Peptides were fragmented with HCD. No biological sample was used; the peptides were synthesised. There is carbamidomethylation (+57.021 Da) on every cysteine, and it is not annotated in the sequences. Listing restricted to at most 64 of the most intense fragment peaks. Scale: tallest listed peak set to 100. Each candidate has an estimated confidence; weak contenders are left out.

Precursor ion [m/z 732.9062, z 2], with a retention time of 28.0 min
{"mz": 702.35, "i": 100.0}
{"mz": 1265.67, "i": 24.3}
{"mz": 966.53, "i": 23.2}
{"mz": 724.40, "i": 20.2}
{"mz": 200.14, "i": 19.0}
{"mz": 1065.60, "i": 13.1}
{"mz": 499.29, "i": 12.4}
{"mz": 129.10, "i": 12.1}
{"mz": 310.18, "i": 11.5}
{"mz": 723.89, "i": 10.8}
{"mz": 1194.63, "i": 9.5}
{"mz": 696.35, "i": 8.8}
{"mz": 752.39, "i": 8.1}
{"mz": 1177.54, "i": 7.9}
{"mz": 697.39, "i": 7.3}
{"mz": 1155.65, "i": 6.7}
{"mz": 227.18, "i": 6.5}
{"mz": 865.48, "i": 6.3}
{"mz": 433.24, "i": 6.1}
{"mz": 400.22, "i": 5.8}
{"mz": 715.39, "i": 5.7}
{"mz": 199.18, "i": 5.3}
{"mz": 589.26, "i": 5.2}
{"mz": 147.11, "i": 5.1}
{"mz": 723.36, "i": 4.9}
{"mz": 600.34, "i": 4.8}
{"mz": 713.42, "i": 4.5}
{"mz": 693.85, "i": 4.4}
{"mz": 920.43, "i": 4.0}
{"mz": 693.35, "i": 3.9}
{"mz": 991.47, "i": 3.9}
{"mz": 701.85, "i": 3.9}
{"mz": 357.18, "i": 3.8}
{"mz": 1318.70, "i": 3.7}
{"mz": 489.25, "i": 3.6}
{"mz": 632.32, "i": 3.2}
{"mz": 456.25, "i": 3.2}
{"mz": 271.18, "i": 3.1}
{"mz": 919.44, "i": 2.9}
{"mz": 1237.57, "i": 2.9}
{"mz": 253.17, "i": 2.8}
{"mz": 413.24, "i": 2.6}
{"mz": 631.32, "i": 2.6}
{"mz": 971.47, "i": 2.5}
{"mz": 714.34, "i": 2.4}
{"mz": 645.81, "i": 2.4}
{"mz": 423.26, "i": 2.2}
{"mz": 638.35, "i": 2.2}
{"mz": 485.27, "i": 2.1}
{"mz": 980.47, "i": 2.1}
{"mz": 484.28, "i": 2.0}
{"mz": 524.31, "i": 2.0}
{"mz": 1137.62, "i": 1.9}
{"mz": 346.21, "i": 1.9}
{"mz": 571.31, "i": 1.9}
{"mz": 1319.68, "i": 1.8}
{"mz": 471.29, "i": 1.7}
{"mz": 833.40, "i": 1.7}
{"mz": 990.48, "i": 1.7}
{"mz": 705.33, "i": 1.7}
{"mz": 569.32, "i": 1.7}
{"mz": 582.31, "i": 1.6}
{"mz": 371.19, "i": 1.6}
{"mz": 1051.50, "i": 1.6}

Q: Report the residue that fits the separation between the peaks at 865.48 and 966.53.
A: Difference 101.05, in line with threonine (T) (residue mass 101.05).

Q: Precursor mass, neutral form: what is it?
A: With 1.00728 as the proton mass, (m/z − 1.00728) × 2 = 1463.798 Da.

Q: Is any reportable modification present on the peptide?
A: Modifications to report: none.

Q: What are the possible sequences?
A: AKAEVTLNNTIYK (prob. 99%)

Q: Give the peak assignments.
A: y1 = 147.11 | y2 = 310.18 | y3 = 423.26 | y4 = 524.31 | y5 = 638.35 | y6 = 752.39 | y7 = 865.48 | y7^2 = 433.24 | y8 = 966.53 | y9 = 1065.60 | y10 = 1194.63 | y11 = 1265.67 | y12^2 = 697.39 | b2 = 200.14 | b3 = 271.18 | b4 = 400.22 | b5 = 499.29 | b6 = 600.34 | b7 = 713.42 | b11 = 1155.65 | b12 = 1318.70 | y1-H2O = 129.10 | b3-H2O = 253.17 | b11-H2O = 1137.62 | b11-H2O^2 = 569.32 | a5 = 471.29 | p-NH3^2 = 724.40

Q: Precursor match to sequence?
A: Calculated m/z 732.9065 implies an error of -0.4 ppm.

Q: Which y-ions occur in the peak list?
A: y1, y2, y3, y4, y5, y6, y7, y8, y9, y10, y11 and y12.

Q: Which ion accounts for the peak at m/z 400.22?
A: What appears at m/z 400.22 is b4, namely the first 4 residues (AKAE), charge 1+.

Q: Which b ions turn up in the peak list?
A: b2, b3, b4, b5, b6, b7, b11 and b12.